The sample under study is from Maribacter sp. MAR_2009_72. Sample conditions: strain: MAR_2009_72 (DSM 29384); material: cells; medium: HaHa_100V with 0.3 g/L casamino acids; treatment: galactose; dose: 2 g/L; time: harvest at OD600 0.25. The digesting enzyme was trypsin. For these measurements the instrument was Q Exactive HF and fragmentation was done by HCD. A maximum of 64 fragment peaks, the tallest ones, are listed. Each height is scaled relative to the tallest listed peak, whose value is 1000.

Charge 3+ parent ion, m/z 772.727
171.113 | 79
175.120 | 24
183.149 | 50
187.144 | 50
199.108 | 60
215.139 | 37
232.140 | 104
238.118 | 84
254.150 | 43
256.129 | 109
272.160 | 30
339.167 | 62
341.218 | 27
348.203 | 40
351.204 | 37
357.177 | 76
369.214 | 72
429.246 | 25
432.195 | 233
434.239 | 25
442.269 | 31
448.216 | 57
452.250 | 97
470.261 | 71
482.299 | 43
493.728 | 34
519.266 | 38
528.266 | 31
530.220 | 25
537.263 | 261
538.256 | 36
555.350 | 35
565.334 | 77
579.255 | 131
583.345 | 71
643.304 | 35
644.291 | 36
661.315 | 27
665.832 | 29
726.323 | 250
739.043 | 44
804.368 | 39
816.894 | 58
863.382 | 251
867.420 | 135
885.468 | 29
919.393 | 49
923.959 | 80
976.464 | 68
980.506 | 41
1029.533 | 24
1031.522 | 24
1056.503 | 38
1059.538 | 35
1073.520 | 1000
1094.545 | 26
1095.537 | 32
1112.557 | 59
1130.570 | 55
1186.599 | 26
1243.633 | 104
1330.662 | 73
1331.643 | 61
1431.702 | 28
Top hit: TPGTLITSNTSGIPIHFMSEGR - 99%
Calculated monoisotopic mass: 2315.1580 Da
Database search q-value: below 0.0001
Measured neutral mass: 2315.159 Da
Order not fixed by the main ion series: S8-N9, S11-G12, S19-E20
Interpreted peaks: 175.120 y_1+, 232.140 y_2+, 448.216 y_4+, 579.255 y_5+, 726.323 y_6+, 863.382 y_7+, 432.195 y_7++, 976.464 y_8+, 1073.520 y_9+, 537.263 y_9++, 1186.599 y_10+, 1330.662 y_12+, 665.832 y_12++, 1431.702 y_13+, 816.894 y_15++, 867.420 y_16++, 923.959 y_17++, 980.506 y_18++, 1059.538 y_20++, 739.043 y_21+++, 199.108 b_2+, 256.129 b_3+, 357.177 b_4+, 470.261 b_5+, 583.345 b_6+, 885.468 b_9+, 1130.570 b_12+, 238.118 b_3-H2O+, 339.167 b_4-H2O+, 452.250 b_5-H2O+, 565.334 b_6-H2O+, 1112.557 b_12-H2O+, 171.113 a_2+, 442.269 a_5+, 555.350 a_6+, 187.144 internal TL-CO, 215.139 internal TL, 254.150 internal GTL-H2O, 272.160 internal GTL, 348.203 internal PIH, 369.214 internal PGTL, 482.299 internal PGTLI